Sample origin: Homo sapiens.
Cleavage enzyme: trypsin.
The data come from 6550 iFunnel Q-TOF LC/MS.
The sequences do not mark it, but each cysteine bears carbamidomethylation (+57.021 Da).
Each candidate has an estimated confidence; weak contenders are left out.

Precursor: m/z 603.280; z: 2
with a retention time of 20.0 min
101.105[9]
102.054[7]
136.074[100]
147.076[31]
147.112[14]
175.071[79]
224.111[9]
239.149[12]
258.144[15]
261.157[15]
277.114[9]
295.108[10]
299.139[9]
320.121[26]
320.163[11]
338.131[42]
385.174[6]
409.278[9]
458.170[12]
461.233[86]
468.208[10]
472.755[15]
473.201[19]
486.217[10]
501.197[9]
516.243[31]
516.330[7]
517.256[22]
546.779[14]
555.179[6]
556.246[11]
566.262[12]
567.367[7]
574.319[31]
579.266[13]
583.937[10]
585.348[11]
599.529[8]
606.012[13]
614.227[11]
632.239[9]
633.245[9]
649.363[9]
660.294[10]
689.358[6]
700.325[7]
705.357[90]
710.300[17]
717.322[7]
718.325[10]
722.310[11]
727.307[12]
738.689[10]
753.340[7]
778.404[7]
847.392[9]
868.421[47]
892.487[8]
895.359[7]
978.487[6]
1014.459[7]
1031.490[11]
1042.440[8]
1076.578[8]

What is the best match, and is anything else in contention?
SSYYMIGEQK
Certainty: near certain

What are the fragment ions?
y1 (147.112) | y4 (461.233) | y5 (574.319) | y6 (705.357) | y7 (868.421) | y8 (1031.490) | y8^2+ (516.243) | b2 (175.071) | b3 (338.131) | b4 (501.197) | b5 (632.239) | y2-NH3 (258.144) | y8-NH3 (1014.459) | b3-H2O (320.121) | b5-H2O (614.227) | b6-H2O (727.307) | a2 (147.076) | a4 (473.201) | int(YM) (295.108) | int(YYM) (458.170) | Imm-E (102.054) | Imm-Y (136.074)

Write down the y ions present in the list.
y1, y4, y5, y6, y7 and y8.